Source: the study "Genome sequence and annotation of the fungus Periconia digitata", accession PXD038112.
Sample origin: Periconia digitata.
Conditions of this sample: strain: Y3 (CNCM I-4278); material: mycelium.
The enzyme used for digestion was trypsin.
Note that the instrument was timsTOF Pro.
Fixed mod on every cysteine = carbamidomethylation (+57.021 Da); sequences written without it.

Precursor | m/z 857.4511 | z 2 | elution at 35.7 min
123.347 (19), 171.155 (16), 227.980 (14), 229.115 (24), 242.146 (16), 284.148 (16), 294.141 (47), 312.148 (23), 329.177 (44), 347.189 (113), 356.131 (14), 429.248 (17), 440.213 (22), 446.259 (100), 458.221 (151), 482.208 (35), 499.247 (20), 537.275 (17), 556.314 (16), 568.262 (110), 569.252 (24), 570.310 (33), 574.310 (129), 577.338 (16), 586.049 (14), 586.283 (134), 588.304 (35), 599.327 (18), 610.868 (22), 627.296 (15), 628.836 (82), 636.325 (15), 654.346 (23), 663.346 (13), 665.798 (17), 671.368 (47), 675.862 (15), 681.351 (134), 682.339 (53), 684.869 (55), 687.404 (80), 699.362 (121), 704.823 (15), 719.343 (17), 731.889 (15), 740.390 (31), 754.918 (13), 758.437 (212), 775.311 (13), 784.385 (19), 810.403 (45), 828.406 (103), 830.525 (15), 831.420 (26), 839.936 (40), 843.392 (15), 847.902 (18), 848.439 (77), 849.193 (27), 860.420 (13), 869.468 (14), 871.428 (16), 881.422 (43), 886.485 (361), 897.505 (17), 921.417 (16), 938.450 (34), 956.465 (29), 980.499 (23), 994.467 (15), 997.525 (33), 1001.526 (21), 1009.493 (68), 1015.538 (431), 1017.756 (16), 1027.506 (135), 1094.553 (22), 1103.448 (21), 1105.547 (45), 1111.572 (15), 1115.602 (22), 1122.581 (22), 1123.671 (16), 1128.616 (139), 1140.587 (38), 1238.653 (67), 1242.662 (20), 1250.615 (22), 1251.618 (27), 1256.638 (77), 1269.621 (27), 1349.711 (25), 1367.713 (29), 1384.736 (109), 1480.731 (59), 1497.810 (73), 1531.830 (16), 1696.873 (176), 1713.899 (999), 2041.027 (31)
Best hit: ESLQQLEQALQVAEK
Confidence: firm
Mods: none
Calculated mass: 1712.8945 Da
Precursor mass error: -4.0 ppm
Bond coverage: 11 of 14
Organism: Periconia digitata
Measured neutral mass: 1712.888 Da
Fragment matches:
347.189 → y3
446.259 → y4
574.310 → y5
687.404 → y6
758.437 → y7
886.485 → y8
1015.538 → y9
1128.616 → y10
628.836 → y11^2+
1384.736 → y12
1497.810 → y13
458.221 → b4
586.283 → b5
699.362 → b6
828.406 → b7
956.465 → b8
1027.506 → b9
1140.587 → b10
1367.713 → b12
329.177 → y3-H2O
556.314 → y5-H2O
869.468 → y8-NH3
997.525 → y9-H2O
1238.653 → y11-H2O
440.213 → b4-H2O
568.262 → b5-H2O
569.252 → b5-NH3
681.351 → b6-H2O
682.339 → b6-NH3
810.403 → b7-H2O
938.450 → b8-H2O
1009.493 → b9-H2O
1122.581 → b10-H2O
1250.615 → b11-H2O
1251.618 → b11-NH3
1349.711 → b12-H2O
671.368 → a6
848.439 → parent-H2O^2+
1713.899 → parent
499.247 → internal QQLE